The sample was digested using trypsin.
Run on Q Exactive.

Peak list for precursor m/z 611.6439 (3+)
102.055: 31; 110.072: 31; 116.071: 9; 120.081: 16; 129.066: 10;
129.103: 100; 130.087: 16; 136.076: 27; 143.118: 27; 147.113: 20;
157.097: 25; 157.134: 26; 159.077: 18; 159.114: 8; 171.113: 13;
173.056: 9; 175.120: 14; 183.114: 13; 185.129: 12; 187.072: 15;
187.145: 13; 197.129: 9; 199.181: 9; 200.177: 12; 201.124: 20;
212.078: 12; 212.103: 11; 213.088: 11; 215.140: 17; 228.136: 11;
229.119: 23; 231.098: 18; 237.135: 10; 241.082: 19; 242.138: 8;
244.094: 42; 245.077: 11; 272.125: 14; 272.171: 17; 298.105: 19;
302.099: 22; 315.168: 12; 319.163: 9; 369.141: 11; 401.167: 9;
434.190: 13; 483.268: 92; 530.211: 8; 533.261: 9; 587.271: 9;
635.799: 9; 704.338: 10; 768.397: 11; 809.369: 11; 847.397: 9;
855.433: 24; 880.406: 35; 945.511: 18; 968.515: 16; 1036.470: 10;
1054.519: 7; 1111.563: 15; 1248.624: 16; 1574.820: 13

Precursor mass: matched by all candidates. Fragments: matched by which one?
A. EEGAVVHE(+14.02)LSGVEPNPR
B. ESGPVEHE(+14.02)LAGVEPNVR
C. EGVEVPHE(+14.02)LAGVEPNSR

Candidate A.

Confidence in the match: highly likely, 90%
Identified fragments:
| m/z | ion |
|---|---|
| 175.12 | y1 |
| 272.17 | y2 |
| 483.27 | y4 |
| 242.14 | y4^2 |
| 768.40 | y7 |
| 855.43 | y8 |
| 968.52 | y9 |
| 1111.56 | y10 |
| 1248.62 | y11 |
| 1574.82 | y15 |
| 533.26 | b10^2 |
| 241.08 | b2-H2O |
| 298.11 | b3-H2O |
| 369.14 | b4-H2O |
| 704.34 | b7-H2O |
| 847.40 | b8-H2O |
| 102.06 | a1 |
| 231.10 | a2 |
| 228.14 | internal GAV |
| 110.07 | immonium H |